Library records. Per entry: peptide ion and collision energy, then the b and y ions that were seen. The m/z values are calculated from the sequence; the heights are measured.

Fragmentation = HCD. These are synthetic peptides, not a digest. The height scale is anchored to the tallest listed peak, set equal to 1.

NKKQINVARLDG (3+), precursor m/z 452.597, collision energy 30
186.124=0.07 "b3++"; 191.066=0.03 "y2"; 243.145=0.04 "b2"
250.153=0.03 "b4++"; 306.695=0.05 "b5++"; 315.682=0.02 "y6++"
363.716=0.05 "b6++"; 371.240=0.03 "b3"; 413.251=0.03 "b7++"
429.246=0.02 "y8++"; 460.251=0.13 "y4"; 499.299=0.08 "b4"
531.289=1.00 "y5"; 557.322=0.28 "y10++"; 583.362=0.03 "b10++"
612.383=0.11 "b5"; 621.370=0.22 "y11++"; 630.357=0.62 "y6"
726.426=0.04 "b6"; 744.400=0.42 "y7"; 857.484=0.05 "y8"
985.543=0.06 "y9"

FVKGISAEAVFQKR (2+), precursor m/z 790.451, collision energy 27
175.119=0.16 "y1"; 247.144=0.05 "b2"; 432.261=0.21 "b4"
545.345=0.21 "b5"; 578.341=0.11 "y4"; 632.377=0.05 "b6"
667.383=1.00 "y12++"; 716.917=0.11 "y13++"; 748.446=0.11 "y6"
877.489=0.16 "y7"; 948.526=0.16 "y8"; 1035.558=0.58 "y9"
1148.642=0.11 "y10"; 1205.664=0.47 "y11"; 1333.759=0.11 "y12"

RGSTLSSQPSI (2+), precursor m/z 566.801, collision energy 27
132.102=0.02 "y1"; 219.134=0.05 "y2"; 301.666=0.02 "b6++"
316.187=0.59 "y3"; 402.210=0.01 "b4"; 409.212=0.02 "b8++"
457.738=0.03 "b9++"; 501.254=0.02 "b10++"; 515.294=0.07 "b5"
602.326=0.08 "b6"; 689.358=0.07 "b7"; 817.416=1.00 "b8"
1001.501=0.04 "b10"

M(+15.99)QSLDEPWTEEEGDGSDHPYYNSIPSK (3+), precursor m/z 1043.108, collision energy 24
147.113=0.04 "y1"; 234.145=0.03 "y2"; 276.101=0.48 "b2"
331.198=0.53 "y3"; 363.133=0.17 "b3"; 444.282=0.06 "y4"
476.217=0.07 "b4"; 531.314=0.04 "y5"; 591.244=0.10 "b5"
603.301=0.03 "y10++"; 720.287=0.19 "b6"; 732.841=0.09 "y13++"
808.420=0.04 "y7"; 818.866=0.08 "y15++"; 883.387=0.06 "y16++"
947.908=0.11 "y17++"; 1003.419=0.03 "b8"; 1012.429=0.11 "y18++"
1030.395=0.08 "b18++"; 1062.953=0.18 "y19++"; 1068.536=0.10 "y9"
1155.993=0.09 "y20++"; 1204.519=1.00 "y21++"; 1269.041=0.19 "y22++"
1299.006=0.04 "b22++"; 1326.554=0.41 "y23++"; 1342.522=0.03 "b23++"
1383.096=0.18 "y24++"; 1426.612=0.40 "y25++"; 1464.675=0.07 "y13"

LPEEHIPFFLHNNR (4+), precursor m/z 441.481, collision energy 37
175.119=0.15 "y1"; 211.144=0.05 "b2"; 270.635=0.41 "y4++"
289.162=0.11 "y2"; 303.648=0.07 "b5++"; 327.178=0.11 "y5++"
340.187=0.02 "b3"; 348.851=0.05 "y8+++"; 400.712=0.14 "y6++"
403.205=0.56 "y3"; 432.232=0.02 "y10+++"; 469.229=0.04 "b4"
474.246=0.17 "y7++"; 475.246=0.01 "y11+++"; 522.772=0.24 "y8++"
540.264=1.00 "y4"; 606.288=0.41 "b5"; 653.348=0.53 "y5"
800.416=0.52 "y6"; 947.485=0.22 "y7"; 1044.537=0.42 "y8"
1157.621=0.02 "y9"

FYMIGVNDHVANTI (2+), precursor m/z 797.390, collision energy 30
132.102=0.02 "y1"; 233.150=0.07 "y2"; 311.139=1.00 "b2"
442.180=0.31 "b3"; 555.264=0.02 "b4"; 612.285=0.02 "b5"
654.357=0.05 "y6"; 769.384=0.03 "y7"; 883.427=0.10 "y8"
982.495=0.05 "y9"; 1039.517=0.39 "y10"; 1077.482=0.02 "b9"
1152.601=0.21 "y11"; 1176.551=0.03 "b10"; 1247.588=0.04 "b11"
1283.641=0.13 "y12"; 1361.631=0.02 "b12"

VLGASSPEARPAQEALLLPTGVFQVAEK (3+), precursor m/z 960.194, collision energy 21
213.160=0.02 "b2"; 270.181=0.02 "b3"; 276.155=0.01 "y2"
341.218=0.02 "b4"; 347.193=0.03 "y3"; 428.250=0.01 "b5"
446.261=0.01 "y4"; 515.282=0.03 "b6"; 538.293=0.25 "y10++"
594.835=0.07 "y11++"; 697.357=0.03 "b14++"; 721.388=0.03 "y6"
732.876=0.20 "b15++"; 789.418=0.45 "b16++"; 820.456=0.02 "y7"
845.960=0.74 "b17++"; 877.478=0.03 "y8"; 902.502=0.50 "b18++"
968.516=0.02 "b10"; 978.525=0.02 "y9"; 1075.578=1.00 "y10"
1182.650=0.06 "y22++"; 1188.662=0.13 "y11"; 1226.166=0.02 "y23++"
1269.682=0.03 "y24++"; 1301.746=0.06 "y12"; 1333.711=0.03 "y26++"
1414.830=0.01 "y13"; 1690.912=0.02 "b17"; 1803.996=0.04 "b18"

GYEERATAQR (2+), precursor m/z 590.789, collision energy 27
175.119=0.34 "y1"; 221.092=0.11 "b2"; 303.178=0.04 "y2"
350.135=0.02 "b3"; 351.704=0.34 "y6++"; 374.215=0.05 "y3"
416.225=1.00 "y7++"; 475.262=0.10 "y4"; 503.733=0.03 "b9++"
546.299=0.18 "y5"; 635.278=0.09 "b5"; 706.315=0.04 "b6"
807.363=0.07 "b7"; 878.400=0.10 "b8"; 1006.459=0.28 "b9"

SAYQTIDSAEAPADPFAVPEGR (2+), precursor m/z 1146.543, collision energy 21
232.140=0.04 "y2"; 450.198=0.02 "b4"; 458.236=1.00 "y4"
551.246=0.04 "b5"; 557.304=0.13 "y5"; 628.341=0.06 "y6"
664.330=0.08 "b6"; 779.357=0.04 "b7"; 866.389=0.04 "b8"
872.462=0.25 "y8"; 937.426=0.08 "b9"; 987.489=0.04 "y9"
1066.469=0.13 "b10"; 1137.506=0.44 "b11"; 1155.579=0.63 "y11"
1226.616=0.21 "y12"; 1305.596=0.02 "b13"; 1355.659=0.12 "y13"
1420.623=0.06 "b14"; 1426.696=0.04 "y14"; 1513.728=0.04 "y15"
1628.755=0.10 "y16"; 1735.781=0.04 "b17"; 1834.849=0.17 "b18"

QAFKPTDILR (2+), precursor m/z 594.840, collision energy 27
175.119=0.07 "y1"; 200.103=0.11 "b2"; 288.203=0.01 "y2"
347.171=0.14 "b3"; 357.711=0.02 "y6++"; 401.287=0.17 "y3"
421.758=0.06 "y7++"; 475.266=0.02 "b4"; 495.293=0.09 "y8++"
530.811=0.07 "y9++"; 572.319=0.04 "b5"; 617.362=0.03 "y5"
714.414=1.00 "y6"; 788.394=0.04 "b7"; 842.509=0.15 "y7"
989.578=0.18 "y8"; 1060.615=0.01 "y9"

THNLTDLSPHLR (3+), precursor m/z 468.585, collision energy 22
175.119=0.06 "y1"; 213.135=0.05 "y3++"; 239.114=0.46 "b2"
261.661=0.73 "y4++"; 288.203=0.05 "y2"; 305.177=0.19 "y5++"
341.661=0.04 "b6++"; 353.157=0.05 "b3"; 361.719=0.41 "y6++"
398.203=0.08 "b7++"; 419.233=0.04 "y7++"; 425.262=0.10 "y3"
441.719=0.16 "b8++"; 466.241=0.07 "b4"; 469.756=0.10 "y8++"
522.315=1.00 "y4"; 526.298=0.07 "y9++"; 583.320=0.32 "y10++"
609.347=0.33 "y5"; 615.317=0.02 "b11++"; 682.315=0.50 "b6"
795.400=0.18 "b7"; 837.458=0.09 "y7"; 882.432=0.09 "b8"

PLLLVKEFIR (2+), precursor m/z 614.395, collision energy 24
211.144=0.54 "b2"; 324.228=0.60 "b3"; 437.312=0.45 "b4"
509.326=1.00 "y8++"; 536.381=0.35 "b5"; 564.314=0.37 "y4"
565.868=0.16 "y9++"; 692.409=0.86 "y5"; 791.477=0.85 "y6"
793.518=0.12 "b7"; 904.561=0.72 "y7"; 1017.646=0.60 "y8"
1053.671=0.15 "b9"

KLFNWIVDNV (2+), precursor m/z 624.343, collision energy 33
118.086=0.21 "y1"; 232.129=0.39 "y2"; 242.186=0.05 "b2"
345.192=0.18 "b5++"; 347.156=0.13 "y3"; 389.255=0.16 "b3"
401.734=0.06 "b6++"; 446.225=0.06 "y4"; 503.298=0.18 "b4"
689.377=0.96 "b5"; 802.461=1.00 "b6"; 901.529=0.50 "b7"
1016.556=0.48 "b8"; 1130.599=0.11 "b9"